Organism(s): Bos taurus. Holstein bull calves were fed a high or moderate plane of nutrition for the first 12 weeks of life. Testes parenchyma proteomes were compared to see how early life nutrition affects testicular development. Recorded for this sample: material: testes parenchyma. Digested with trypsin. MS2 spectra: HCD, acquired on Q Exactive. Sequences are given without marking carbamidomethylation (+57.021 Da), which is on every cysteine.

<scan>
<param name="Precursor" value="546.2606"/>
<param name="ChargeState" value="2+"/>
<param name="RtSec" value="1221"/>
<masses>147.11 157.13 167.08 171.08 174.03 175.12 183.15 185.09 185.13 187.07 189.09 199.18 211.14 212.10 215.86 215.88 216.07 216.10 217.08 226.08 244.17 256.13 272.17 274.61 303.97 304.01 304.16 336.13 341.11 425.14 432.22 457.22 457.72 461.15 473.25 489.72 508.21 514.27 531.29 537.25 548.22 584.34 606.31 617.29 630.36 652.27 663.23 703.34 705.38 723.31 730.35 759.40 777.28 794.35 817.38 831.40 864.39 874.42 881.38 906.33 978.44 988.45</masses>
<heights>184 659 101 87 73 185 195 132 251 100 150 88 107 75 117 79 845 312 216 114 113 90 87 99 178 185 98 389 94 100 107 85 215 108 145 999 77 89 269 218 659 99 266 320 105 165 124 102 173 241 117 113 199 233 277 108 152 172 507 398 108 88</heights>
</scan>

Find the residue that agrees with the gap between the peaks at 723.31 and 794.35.
Peak-to-peak difference 71.04; matches alanine (A), residue mass 71.04.

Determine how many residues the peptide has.
A total of 10 residues.

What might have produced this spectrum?
LPSAADM(ox)QSR - firm

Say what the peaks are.
175.12 y1; 537.25 y4; 652.27 y5; 723.31 y6; 794.35 y7; 881.38 y8; 978.44 y9; 489.72 y9++; 211.14 b2; 473.25 y4-CH4SO; 730.35 y7-CH4SO; 817.38 y8-CH4SO; 457.72 y9-CH4SO++; 183.15 a2; 256.13 PSA internal